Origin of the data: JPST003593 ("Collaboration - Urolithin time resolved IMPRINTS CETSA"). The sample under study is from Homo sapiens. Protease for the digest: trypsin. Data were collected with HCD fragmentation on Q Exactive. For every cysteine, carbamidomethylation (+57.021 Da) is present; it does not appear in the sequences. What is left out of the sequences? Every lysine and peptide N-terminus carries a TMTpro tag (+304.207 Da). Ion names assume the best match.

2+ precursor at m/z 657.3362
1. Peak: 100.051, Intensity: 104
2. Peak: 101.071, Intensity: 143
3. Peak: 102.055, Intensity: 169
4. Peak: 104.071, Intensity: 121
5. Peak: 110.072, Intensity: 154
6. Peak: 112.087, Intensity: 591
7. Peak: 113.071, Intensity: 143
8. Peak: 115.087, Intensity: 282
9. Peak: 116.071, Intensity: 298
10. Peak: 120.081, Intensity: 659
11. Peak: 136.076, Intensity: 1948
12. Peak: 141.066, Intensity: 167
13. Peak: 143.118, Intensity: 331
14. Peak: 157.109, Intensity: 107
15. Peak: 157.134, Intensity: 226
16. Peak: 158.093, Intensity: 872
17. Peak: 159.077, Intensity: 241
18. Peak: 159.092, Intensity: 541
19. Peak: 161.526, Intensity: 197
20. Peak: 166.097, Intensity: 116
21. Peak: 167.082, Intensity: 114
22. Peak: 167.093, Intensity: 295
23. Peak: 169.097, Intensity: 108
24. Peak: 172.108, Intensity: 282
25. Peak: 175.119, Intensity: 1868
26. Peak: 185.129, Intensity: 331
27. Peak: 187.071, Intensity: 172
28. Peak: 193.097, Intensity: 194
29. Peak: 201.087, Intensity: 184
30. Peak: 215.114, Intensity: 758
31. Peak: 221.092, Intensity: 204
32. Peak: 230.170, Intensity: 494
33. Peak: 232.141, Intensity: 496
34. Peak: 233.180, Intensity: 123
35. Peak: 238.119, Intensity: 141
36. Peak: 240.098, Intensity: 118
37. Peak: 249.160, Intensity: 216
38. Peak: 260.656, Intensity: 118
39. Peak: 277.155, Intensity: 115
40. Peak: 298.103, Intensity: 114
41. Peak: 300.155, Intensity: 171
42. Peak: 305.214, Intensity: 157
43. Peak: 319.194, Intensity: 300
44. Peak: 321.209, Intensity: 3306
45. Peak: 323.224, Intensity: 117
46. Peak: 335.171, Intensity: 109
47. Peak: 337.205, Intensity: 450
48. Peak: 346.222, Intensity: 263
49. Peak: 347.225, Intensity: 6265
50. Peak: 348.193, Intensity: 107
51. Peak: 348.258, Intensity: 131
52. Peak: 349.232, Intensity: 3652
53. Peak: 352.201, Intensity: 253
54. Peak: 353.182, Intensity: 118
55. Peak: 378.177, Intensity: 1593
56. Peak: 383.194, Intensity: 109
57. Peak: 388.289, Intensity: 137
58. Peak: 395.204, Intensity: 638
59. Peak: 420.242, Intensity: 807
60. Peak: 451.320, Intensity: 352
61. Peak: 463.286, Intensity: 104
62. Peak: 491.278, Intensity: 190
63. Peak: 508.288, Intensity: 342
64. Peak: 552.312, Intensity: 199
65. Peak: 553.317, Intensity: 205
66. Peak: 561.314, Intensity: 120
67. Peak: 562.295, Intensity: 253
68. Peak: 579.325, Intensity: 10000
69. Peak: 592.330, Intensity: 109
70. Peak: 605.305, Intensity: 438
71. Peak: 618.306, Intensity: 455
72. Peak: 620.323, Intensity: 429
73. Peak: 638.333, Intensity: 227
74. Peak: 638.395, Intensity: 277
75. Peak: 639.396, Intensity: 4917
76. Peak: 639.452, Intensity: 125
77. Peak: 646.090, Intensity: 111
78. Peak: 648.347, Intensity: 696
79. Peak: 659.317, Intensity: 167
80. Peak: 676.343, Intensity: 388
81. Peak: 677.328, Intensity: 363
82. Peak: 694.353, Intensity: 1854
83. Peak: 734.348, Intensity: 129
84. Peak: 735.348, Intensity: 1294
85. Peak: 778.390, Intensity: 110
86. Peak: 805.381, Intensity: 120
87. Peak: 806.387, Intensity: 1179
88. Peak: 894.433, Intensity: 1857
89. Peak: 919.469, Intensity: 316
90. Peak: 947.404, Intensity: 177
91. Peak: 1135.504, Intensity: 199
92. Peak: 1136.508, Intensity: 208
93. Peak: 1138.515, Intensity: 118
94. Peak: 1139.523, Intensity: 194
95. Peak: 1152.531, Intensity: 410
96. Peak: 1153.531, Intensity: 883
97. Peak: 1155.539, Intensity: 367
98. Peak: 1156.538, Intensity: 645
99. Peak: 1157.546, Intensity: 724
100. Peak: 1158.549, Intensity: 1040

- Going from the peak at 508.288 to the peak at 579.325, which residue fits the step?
  gap=71.037; residue=alanine (A); residue mass=71.037

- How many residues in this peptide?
  It contains 9 residues.

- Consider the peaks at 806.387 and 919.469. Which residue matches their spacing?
  The match is leucine or isoleucine (L/I): gap 113.082, residue mass 113.084.

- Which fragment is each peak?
  * 175.12 = y1+ +R
* 232.14 = y2+ +G
* 395.20 = y3+ +Y
* 508.29 = y4+ +I
* 579.33 = y5+ +A
* 694.35 = y6+ +D
* 894.43 = y8+ +AE
* 420.24 = b1+ +D
* 491.28 = b2+ +A
* 620.32 = b3+ +E
* 735.35 = b4+ +D
* 806.39 = b5+ +A
* 919.47 = b6+ +I
* 157.11 = y1-H2O+
* 158.09 = y1-NH3+
* 215.11 = y2-NH3+
* 378.18 = y3-NH3+
* 562.30 = y5-NH3+
* 676.34 = y6-H2O+
* 677.33 = y6-NH3+
* 805.38 = y7-H2O+
* 463.29 = a2+
* 592.33 = a3+
* 778.39 = a5+
* 157.13 = int. AI-CO
* 159.08 = int. DA-CO
* 185.13 = int. AI
* 187.07 = int. DA
* 193.10 = int. YG-CO
* 201.09 = int. AE
* 221.09 = int. YG
* 249.16 = int. IY-CO
* 277.16 = int. IY
* 300.16 = int. DAI
* 348.19 = int. AIY
* 102.06 = imm(E)
* 112.09 = imm(R-NH3)
* 136.08 = imm(Y)
* 305.21 = cleaved tag

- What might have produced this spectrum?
  1) DAEDAIYGR (99%)

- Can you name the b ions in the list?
  b1, b2, b3, b4, b5 and b6.

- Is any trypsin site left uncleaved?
  Missed cleavages: none.

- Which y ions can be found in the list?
  y1, y2, y3, y4, y5, y6 and y8.

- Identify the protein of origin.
  Serine/arginine-rich splicing factor 9 (SRSF9, Q13242), residues 64 to 72.